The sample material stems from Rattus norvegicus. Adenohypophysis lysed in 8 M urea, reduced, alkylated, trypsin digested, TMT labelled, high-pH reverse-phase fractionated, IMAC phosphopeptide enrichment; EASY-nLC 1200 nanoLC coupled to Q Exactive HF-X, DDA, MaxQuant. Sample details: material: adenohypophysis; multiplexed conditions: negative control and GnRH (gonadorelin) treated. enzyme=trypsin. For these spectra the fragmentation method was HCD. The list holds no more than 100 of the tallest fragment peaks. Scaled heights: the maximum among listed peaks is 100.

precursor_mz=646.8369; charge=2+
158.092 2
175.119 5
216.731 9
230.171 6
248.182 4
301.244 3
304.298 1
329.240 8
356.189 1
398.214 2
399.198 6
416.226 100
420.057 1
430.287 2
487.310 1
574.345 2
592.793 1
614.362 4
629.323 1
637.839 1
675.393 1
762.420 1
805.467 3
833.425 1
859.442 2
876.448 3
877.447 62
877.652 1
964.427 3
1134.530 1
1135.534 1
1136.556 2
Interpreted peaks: 175.119 is y1 +R, 416.226 is y4 +PGS, 964.427 is y10, 329.240 is b1 +(tmt)-V, 430.287 is b2 +T, 487.310 is b3 +G, 574.345 is b4 +S, 675.393 is b5 +T, 762.420 is b6 +S, 877.447 is b7 +D, 158.092 is y1-NH3, 398.214 is y4-H2O, 399.198 is y4-NH3, 859.442 is b7-H2O, 301.244 is a1, 637.839 is p-H2O^2+, 230.171 is whole tag
Possible identities:
- (tmt)-VTGSTSDPGSR, 99%
Calculated monoisotopic mass: 1291.6571 Da
Share of listed intensity explained: 86%
Observed mass: 1291.659 Da
Stretches of unproven order: P8-S10